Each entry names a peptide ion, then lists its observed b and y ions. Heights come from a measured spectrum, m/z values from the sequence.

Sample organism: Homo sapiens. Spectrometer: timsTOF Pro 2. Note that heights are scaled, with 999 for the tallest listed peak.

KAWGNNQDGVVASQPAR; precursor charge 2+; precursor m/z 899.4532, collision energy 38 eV
[558.299:999] [y5]
[629.337:634] [y6]
[884.495:634] [y9]
[1241.623:428] [y12]
[914.411:190] [b8]

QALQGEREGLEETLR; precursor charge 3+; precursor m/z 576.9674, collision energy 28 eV
[644.828:999] [y11^2]
[765.400:649] [y13^2]
[708.857:310] [y12^2]
[627.310:263] [b6]
[551.796:238] [y9^2]
[324.172:191] [y5^2]
[518.293:174] [y4]
[817.441:159] [y7]
[721.350:156] [b13^2]
[800.918:151] [y14^2]
[389.251:141] [y3]
[409.224:141] [y7^2]
[760.420:141] [y6]
[647.336:139] [y5]
[616.318:131] [y10^2]
[313.187:124] [b3]
[606.304:102] [b11^2]
[946.484:92] [y8]

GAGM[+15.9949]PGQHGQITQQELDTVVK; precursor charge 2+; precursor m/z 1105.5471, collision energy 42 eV
[615.256:999] [b7]
[674.408:930] [y6]
[1160.616:846] [y10]
[561.324:708] [y5]
[752.314:680] [b8]
[809.336:680] [b9]
[446.297:569] [y4]
[1458.780:347] [y13]